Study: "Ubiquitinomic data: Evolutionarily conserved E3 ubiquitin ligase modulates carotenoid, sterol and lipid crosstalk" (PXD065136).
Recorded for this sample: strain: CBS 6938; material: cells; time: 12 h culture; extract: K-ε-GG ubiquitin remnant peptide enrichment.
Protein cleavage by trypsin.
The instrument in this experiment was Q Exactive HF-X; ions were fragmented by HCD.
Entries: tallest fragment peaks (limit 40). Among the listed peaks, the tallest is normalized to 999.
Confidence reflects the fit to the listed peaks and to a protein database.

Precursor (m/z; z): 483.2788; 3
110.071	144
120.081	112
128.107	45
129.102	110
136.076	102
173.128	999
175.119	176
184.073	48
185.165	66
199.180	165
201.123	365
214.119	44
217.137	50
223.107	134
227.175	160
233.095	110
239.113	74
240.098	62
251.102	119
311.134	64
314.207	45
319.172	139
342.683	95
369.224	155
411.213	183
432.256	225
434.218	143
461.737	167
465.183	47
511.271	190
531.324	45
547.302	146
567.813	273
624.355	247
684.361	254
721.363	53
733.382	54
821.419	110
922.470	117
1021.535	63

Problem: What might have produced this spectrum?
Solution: TVILVTHHIGMAR 99%

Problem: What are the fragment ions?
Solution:
110.071  imm. H
173.128  a2
175.119  y1
199.180  int(IL-CO)
201.123  b2
227.175  int(IL)
239.113  int(TH)
314.207  b3
342.683  y6(2+)
411.213  y7(2+)
434.218  y4
461.737  y8(2+)
511.271  y9(2+)
547.302  y5
567.813  y10(2+)
624.355  y11(2+)
684.361  y6
821.419  y7
922.470  y8
1021.535  y9